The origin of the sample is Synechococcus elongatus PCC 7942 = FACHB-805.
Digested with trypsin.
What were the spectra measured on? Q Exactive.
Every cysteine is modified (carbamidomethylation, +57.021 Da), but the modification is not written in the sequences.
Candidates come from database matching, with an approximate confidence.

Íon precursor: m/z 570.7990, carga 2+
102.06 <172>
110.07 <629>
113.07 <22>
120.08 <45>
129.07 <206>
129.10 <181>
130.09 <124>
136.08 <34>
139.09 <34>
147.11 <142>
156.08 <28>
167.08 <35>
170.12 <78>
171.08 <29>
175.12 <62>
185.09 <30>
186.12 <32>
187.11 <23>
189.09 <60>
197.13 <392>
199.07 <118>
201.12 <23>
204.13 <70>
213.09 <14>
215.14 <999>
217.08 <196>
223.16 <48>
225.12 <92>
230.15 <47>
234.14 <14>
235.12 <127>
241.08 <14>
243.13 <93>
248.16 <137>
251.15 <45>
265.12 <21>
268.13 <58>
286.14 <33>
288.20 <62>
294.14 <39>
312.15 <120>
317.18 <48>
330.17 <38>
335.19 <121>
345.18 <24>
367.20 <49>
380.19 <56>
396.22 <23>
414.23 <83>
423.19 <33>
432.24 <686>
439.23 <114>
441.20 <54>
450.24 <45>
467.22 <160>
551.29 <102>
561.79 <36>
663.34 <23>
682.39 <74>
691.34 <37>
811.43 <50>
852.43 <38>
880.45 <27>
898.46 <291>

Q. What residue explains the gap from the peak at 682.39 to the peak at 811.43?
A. With a residue mass of 129.04, glutamate (E) matches the gap of 129.04.

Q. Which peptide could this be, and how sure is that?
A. EISELHPSTK
ID confidence: 99%

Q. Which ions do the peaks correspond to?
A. [(147.11, "y1"), (248.16, "y2"), (335.19, "y3"), (432.24, "y4"), (682.39, "y6"), (811.43, "y7"), (898.46, "y8"), (243.13, "b2"), (330.17, "b3"), (129.10, "y1-H2O"), (130.09, "y1-NH3"), (230.15, "y2-H2O"), (317.18, "y3-H2O"), (414.23, "y4-H2O"), (551.29, "y5-H2O"), (880.45, "y8-H2O"), (225.12, "b2-H2O"), (312.15, "b3-H2O"), (441.20, "b4-H2O"), (691.34, "b6-H2O"), (102.06, "a1"), (215.14, "a2"), (561.79, "p-H2O^2"), (167.08, "int PS-H2O"), (171.08, "int ST-H2O"), (185.09, "int PS"), (189.09, "int ST"), (199.07, "int SE-H2O"), (201.12, "int IS"), (217.08, "int SE"), (223.16, "int LH-CO"), (235.12, "int HP"), (251.15, "int LH"), (268.13, "int PST-H2O"), (286.14, "int PST"), (380.19, "int ELH"), (467.22, "int SELH"), (110.07, "Imm-H")]